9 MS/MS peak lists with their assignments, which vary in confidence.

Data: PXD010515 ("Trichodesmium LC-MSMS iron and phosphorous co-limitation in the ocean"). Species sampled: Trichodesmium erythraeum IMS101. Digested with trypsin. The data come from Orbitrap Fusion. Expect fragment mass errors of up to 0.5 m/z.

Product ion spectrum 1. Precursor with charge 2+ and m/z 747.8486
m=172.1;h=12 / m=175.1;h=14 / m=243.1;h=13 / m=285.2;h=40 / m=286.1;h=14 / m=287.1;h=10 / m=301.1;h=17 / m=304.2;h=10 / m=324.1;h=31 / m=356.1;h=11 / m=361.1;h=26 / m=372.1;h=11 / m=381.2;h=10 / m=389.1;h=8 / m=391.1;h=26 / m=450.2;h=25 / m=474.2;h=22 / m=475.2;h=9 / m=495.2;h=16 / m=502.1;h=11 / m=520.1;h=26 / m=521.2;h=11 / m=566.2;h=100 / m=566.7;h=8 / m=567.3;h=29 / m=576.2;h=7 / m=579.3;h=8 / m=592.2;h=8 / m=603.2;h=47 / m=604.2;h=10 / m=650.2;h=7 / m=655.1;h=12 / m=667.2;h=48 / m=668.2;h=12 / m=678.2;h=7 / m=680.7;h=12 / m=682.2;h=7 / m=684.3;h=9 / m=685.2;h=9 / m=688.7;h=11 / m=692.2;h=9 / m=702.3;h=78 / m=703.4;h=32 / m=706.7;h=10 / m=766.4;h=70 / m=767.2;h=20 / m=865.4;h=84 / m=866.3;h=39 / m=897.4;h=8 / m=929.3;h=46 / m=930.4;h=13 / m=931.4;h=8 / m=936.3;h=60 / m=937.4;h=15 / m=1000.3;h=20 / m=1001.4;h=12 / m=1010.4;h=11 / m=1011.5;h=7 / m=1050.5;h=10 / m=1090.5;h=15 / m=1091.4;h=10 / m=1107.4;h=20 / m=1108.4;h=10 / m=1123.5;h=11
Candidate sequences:
  (-17.03)-QVLGNAYVM(+15.99)ESER	confident, 99%
Mass error: +0.4 ppm | Matched intensity: 37% | Cleavages seen: 10 of 12 | Order not fixed by the main ion series: Q1-L3
Peak labels: y1 (175.1), y2 (304.2), b3 (324.1), b4 (381.2), y3 (391.1), b5 (495.2), y4 (520.1), y4 iso1 (521.2), b6 (566.2), y5-NH3 (650.2), y5 (667.2), y5 iso1 (668.2), y6 (766.4), y6 iso1 (767.2), y7 (929.3), y7 iso1 (930.4), y8 (1000.3), y8 iso1 (1001.4)

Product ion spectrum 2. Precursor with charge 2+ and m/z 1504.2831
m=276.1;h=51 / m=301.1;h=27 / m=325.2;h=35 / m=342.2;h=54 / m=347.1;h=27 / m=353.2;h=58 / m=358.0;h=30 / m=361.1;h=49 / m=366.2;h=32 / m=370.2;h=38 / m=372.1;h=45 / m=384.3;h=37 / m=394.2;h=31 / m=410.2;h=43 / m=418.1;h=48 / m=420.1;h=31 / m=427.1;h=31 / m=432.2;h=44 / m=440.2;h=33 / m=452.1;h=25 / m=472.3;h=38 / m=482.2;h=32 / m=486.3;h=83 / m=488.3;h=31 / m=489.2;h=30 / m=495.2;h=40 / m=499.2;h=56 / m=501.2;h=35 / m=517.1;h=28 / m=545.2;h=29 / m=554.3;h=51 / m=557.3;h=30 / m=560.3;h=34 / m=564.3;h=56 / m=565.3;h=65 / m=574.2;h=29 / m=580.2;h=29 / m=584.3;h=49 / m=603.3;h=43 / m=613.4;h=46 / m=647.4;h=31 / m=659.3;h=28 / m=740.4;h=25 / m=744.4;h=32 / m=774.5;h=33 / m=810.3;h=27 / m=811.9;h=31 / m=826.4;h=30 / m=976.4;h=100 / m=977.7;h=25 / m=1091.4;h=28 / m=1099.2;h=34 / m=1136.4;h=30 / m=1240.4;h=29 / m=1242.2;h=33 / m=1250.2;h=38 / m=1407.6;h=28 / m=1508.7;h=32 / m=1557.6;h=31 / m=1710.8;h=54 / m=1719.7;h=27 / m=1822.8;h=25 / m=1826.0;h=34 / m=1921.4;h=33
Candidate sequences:
  GIAAAAFQTGTPVIFGVLTTDTMQQALER	possible, 60%
Peak labels: b5-H2O (366.2), b5 (384.3), y4 (488.3), a7 (574.2), b7-H2O (584.3), y6 (744.4), y8 (976.4), y9 (1091.4), y16 (1822.8)

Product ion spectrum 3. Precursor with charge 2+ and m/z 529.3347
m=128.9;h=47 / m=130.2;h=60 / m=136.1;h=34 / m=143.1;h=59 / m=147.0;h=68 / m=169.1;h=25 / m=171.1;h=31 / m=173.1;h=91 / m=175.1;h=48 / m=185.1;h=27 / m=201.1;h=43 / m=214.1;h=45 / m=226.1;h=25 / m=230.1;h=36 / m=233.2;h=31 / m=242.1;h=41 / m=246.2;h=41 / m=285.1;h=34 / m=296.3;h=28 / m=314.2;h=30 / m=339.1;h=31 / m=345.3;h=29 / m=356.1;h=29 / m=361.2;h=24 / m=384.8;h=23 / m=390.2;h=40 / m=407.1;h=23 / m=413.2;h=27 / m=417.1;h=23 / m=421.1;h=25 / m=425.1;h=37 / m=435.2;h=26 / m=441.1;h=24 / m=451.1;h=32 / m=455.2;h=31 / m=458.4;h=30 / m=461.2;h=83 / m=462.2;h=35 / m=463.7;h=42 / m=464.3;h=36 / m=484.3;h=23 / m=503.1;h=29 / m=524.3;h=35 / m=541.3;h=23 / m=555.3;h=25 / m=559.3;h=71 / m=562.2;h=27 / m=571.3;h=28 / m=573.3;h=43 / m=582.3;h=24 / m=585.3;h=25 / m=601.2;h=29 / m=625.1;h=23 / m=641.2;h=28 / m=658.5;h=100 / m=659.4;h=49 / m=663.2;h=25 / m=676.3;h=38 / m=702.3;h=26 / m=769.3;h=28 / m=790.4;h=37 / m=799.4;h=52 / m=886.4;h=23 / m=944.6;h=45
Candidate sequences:
  LGTQVTIVVK	confident, 99%
Mass error: +0.5 ppm | Matched intensity: 24% | Cleavages seen: 8 of 9 | Order not fixed by the main ion series: T3-Q4
Peak labels: a2 (143.1), y1 (147.0), b2 (171.1), y2 (246.2), y3 (345.3), y4 (458.4), y5-H2O (541.3), y5 (559.3), b6-H2O (582.3), y6 (658.5), y6 iso1 (659.4), y9 (944.6)

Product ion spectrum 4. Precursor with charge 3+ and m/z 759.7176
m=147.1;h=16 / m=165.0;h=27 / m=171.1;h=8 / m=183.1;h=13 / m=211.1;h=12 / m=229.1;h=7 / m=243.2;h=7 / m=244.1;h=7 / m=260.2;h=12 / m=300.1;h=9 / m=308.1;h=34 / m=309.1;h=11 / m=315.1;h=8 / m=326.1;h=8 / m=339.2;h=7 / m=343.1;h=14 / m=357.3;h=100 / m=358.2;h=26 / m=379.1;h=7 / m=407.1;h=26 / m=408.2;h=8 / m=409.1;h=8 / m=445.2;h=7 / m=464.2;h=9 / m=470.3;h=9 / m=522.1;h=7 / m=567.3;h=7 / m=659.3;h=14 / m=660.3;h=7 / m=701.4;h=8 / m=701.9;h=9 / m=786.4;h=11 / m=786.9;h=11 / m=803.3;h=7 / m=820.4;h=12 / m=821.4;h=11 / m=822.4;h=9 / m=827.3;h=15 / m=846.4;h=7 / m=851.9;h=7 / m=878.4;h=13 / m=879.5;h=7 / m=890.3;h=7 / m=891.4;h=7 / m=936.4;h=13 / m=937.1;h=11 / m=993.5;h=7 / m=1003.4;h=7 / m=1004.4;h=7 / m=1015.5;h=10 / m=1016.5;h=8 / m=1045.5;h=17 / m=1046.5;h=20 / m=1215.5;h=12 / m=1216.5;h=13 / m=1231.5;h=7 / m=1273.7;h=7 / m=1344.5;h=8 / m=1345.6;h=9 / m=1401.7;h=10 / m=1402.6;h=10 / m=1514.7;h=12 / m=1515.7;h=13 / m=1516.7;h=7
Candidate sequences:
  M(+15.99)C(+57.02)VGIEGLEGSIHGHDVIPLK	confident, 99%
Mass error: +0.7 ppm | Matched intensity: 47% | Cleavages seen: 12 of 20 | Order not fixed by the main ion series: M1-C2, I5-E6, G7-L8, E9-G10, S11-I12, G14-V17
Peak labels: y1 (147.1), y2-NH3 (243.2), y2 (260.2), b2 (308.1), y3-H2O (339.2), y3 (357.3), y3 iso1 (358.2), a3 (379.1), b3 (407.1), b3 iso1 (408.2), b4 (464.2), y4 (470.3), y13^2+ (701.9), y15^2+ (786.4), y8 (878.4), y8 iso1 (879.5), y18^2+ (936.4), y9 (1015.5), y9 iso1 (1016.5), y11 (1215.5), y13 (1401.7), y13 iso1 (1402.6)

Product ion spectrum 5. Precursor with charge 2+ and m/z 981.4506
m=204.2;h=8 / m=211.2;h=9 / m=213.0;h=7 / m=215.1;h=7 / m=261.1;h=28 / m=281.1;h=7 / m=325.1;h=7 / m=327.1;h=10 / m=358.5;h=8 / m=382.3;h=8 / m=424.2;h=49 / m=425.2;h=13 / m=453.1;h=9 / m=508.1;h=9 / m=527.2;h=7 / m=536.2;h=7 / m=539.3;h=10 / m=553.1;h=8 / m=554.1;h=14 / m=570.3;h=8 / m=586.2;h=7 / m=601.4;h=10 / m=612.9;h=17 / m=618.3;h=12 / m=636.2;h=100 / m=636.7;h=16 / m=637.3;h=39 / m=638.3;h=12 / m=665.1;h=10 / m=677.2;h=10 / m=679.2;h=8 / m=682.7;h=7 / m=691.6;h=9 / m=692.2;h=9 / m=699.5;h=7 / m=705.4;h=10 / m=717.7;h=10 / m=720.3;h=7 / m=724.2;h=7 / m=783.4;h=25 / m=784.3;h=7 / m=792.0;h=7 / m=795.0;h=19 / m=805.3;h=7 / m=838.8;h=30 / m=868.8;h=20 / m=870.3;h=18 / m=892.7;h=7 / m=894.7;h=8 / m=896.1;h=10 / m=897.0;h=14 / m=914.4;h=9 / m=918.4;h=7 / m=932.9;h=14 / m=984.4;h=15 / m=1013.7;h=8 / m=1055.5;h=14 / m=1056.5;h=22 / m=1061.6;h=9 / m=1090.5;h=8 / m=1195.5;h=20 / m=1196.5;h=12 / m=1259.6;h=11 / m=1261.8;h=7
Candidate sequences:
  ATAGSTTLGM(+15.99)ANSFPDYGGK	confident, 99%
Mass error: +1.5 ppm | Matched intensity: 36% | Cleavages seen: 10 of 19 | Order not fixed by the main ion series: A1-L8, G9-M10, G19-K20
Peak labels: y2 (204.2), y3 (261.1), y4 (424.2), y4 iso1 (425.2), y5 (539.3), y6-H2O (618.3), y6 (636.2), y7 (783.4), y7 iso1 (784.3), y8 (870.3), y9 (984.4), y10 (1055.5), y12 (1259.6)

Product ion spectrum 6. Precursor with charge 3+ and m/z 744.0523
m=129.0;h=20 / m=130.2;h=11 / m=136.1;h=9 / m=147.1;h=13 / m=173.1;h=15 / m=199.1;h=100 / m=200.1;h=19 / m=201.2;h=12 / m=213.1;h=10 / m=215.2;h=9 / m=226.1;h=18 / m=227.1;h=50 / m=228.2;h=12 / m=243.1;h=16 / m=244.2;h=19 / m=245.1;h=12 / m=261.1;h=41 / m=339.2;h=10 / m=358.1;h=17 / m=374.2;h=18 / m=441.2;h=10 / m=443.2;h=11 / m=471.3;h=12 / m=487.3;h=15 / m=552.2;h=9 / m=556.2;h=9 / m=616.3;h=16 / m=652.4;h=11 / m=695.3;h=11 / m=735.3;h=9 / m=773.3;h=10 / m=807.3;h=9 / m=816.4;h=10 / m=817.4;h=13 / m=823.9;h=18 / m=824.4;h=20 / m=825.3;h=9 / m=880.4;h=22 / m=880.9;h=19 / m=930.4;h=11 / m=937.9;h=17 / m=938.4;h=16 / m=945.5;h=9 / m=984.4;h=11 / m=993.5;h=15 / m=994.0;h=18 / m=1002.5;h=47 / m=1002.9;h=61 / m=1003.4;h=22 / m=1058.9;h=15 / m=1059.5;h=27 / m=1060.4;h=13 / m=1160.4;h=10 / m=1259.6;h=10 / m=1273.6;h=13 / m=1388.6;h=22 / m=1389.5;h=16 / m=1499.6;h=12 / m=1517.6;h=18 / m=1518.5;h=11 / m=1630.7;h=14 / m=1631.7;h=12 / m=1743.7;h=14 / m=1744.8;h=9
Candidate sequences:
  IIEDLTELSRDEAEELLNK	confident, 99%
Mass error: -1.1 ppm | Matched intensity: 50% | Cleavages seen: 14 of 18 | Order not fixed by the main ion series: E7-L8, S9-D11, A13-E14
Peak labels: y1-H2O (129.0), y1 (147.1), a2 (199.1), b2 (227.1), y2-H2O (243.1), y4^2+ or y2-NH3 (244.2), y2 (261.1), y3 (374.2), a4 (443.2), b4 (471.3), y4 (487.3), y5 (616.3), y11^2+ (652.4), y13^2+ (773.3), y7 (816.4), y14^2+ (824.4), y15^2+ (880.4), y16^2+ (937.9), y8 (945.5), y17-H2O^2+ (993.5), y17^2+ (1002.9), y18^2+ (1059.5), b15 (1743.7), b15 iso1 (1744.8)

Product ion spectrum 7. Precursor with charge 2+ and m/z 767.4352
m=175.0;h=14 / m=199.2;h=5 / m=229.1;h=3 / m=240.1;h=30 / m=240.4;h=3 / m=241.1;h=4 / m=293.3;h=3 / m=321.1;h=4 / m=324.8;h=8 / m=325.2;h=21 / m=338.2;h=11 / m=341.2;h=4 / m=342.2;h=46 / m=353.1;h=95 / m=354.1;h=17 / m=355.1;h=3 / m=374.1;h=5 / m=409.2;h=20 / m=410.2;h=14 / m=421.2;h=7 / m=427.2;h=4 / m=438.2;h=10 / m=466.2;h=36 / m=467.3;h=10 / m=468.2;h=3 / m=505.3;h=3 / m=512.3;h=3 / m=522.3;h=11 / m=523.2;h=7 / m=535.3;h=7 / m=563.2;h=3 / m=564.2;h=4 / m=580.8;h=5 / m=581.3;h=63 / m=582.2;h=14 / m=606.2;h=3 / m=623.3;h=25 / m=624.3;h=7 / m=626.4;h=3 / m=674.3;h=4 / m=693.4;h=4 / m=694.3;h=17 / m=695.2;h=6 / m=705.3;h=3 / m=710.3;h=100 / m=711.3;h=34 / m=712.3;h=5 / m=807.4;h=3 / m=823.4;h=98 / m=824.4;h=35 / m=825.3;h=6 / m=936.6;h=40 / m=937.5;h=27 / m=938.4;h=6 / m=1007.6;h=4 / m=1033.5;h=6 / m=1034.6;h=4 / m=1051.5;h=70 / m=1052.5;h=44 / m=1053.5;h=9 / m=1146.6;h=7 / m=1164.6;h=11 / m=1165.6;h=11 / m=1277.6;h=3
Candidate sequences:
  QQLLDLLSTLAYR	confident, 99%
Mass error: -0.3 ppm | Matched intensity: 78% | Cleavages seen: 11 of 12 | Order not fixed by the main ion series: none
Peak labels: y1 (175.0), a2 (229.1), b2-NH3 (240.1), y2-NH3 (321.1), y2 (338.2), a3 (342.2), b3-NH3 (353.1), b3-NH3 iso1 (354.1), y3 (409.2), b4-NH3 (466.2), b4-NH3 iso1 (467.3), y4-NH3 (505.3), y4 (522.3), b5-NH3 (581.3), b5-NH3 iso1 (582.2), y5-NH3 (606.2), y5 (623.3), y5 iso1 (624.3), b6-NH3 (694.3), b6-NH3 iso1 (695.2), y6 (710.3), b7-NH3 (807.4), y7 (823.4), y8 (936.6), y8 iso1 (937.5), y9-H2O (1033.5), y9-H2O iso1 (1034.6), y9 (1051.5), y9 iso1 (1052.5), y10-H2O (1146.6), y10 (1164.6), y11 (1277.6)

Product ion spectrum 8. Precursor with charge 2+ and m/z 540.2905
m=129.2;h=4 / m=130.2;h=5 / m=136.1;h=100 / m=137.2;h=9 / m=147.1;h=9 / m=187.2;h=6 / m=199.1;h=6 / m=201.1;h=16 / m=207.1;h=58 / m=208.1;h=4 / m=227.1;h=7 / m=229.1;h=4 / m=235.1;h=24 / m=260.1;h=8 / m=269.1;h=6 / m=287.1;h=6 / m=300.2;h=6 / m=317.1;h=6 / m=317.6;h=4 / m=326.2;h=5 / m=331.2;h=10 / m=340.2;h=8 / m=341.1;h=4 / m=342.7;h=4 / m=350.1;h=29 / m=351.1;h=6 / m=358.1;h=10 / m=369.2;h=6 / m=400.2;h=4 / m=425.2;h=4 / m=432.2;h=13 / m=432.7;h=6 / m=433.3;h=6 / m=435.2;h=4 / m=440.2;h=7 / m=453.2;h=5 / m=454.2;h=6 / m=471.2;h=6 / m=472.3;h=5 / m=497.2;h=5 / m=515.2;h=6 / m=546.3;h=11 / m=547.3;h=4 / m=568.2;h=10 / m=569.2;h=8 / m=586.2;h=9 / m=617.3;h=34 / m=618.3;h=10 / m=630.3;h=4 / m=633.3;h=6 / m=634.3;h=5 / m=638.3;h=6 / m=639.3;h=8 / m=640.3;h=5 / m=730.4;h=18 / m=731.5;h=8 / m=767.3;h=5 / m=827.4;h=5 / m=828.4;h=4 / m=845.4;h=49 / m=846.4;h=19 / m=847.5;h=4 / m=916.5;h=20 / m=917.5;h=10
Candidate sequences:
  YADIANTAIK	confident, 99%
Mass error: +0.5 ppm | Matched intensity: 49% | Cleavages seen: 9 of 9 | Order not fixed by the main ion series: none
Peak labels: y1 (147.1), a2 (207.1), b2 (235.1), y2 (260.1), y3 (331.2), b3 (350.1), b3 iso1 (351.1), y4 (432.2), a4 (435.2), y5 (546.3), y5 iso1 (547.3), y6 (617.3), y6 iso1 (618.3), b6-H2O (630.3), y7 (730.4), y8-H2O (827.4), y8 (845.4), y8 iso1 (846.4), y9 (916.5), y9 iso1 (917.5)

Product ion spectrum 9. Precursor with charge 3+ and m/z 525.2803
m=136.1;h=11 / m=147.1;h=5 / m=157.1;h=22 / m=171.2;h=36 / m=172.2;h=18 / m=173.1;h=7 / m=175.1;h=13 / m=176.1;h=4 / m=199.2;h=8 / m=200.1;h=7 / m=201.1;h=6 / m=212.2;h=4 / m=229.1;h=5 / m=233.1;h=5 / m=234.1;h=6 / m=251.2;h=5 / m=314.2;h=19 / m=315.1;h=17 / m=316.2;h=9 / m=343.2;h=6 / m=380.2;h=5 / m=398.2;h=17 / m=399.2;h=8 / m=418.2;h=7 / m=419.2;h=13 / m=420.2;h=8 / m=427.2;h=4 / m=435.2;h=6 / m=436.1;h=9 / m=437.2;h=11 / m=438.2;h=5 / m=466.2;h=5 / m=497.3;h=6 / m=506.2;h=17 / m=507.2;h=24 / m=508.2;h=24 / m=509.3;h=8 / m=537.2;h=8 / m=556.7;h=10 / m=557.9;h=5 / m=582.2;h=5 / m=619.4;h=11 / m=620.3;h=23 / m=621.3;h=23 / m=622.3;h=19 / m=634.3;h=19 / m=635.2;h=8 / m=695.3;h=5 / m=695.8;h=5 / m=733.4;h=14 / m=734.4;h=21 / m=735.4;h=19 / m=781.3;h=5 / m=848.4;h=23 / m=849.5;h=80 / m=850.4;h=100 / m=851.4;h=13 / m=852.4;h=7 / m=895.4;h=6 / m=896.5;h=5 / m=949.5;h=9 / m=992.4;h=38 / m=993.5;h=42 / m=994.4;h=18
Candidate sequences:
  ALFLHPNFPAQYR	probable, 90%
Mass error: -0.7 ppm | Matched intensity: 18% | Cleavages seen: 8 of 12 | Order not fixed by the main ion series: A1-L2, F3-H5, Q11-Y12
Peak labels: imm. Y (136.1), a2 or y1-H2O (157.1), y1 (175.1), b3-H2O (314.2), b4-H2O (427.2), y3 (466.2), y4 (537.2), b5 (582.2), y5 (634.3), y5 iso1 (635.2), y11^2+ (695.3), y6 (781.3), y7 (895.4), y8 (992.4)